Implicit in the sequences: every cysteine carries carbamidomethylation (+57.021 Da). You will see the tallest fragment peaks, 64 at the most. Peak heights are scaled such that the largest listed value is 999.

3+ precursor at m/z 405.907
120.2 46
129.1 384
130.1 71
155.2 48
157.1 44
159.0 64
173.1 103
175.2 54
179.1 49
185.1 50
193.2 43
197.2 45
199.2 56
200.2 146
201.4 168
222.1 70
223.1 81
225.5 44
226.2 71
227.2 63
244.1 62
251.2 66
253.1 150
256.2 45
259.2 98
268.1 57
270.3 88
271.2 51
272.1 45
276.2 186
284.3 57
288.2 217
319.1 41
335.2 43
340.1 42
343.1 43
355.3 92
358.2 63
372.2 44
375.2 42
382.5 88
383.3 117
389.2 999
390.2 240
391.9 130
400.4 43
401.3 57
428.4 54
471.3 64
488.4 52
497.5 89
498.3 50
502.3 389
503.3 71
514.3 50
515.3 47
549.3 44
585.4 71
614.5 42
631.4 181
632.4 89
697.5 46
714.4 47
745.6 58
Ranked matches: {"AKTGINELLRT": "very strong"}
PTMs: none
Elemental formula: C52H94N16O17
Theoretical neutral mass: 1214.6983 Da
Intensity explained: 44%
Backbone bonds with an ion: 8 of 10
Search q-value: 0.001
Protein match: 2,3,4,5-tetrahydropyridine-2,6-dicarboxylate N-succinyltransferase (dapD, A9W317)
Protein positions: 270-280
Species: Methylorubrum extorquens
Residues whose order the peaks leave open: T3-G4, R10-T11
Ions assigned: y2 = 276.2; y3 = 389.2; y4 = 502.3; y5 = 631.4; y10^3 = 382.5; b2 = 200.2; b4 = 358.2; b5 = 471.3; b6 = 585.4; b7 = 714.4; y2-17 = 259.2; y3-17 = 372.2; y3+i = 390.2; y4+i = 503.3; y5+i = 632.4

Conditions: This one is from Methylorubrum extorquens PA1. Recorded for this sample: strain: PA1; material: bacterial cells. Protease: trypsin. Spectra were recorded on Orbitrap Fusion using HCD fragmentation. Low-resolution MS/MS; allow 0.5 m/z on fragment masses.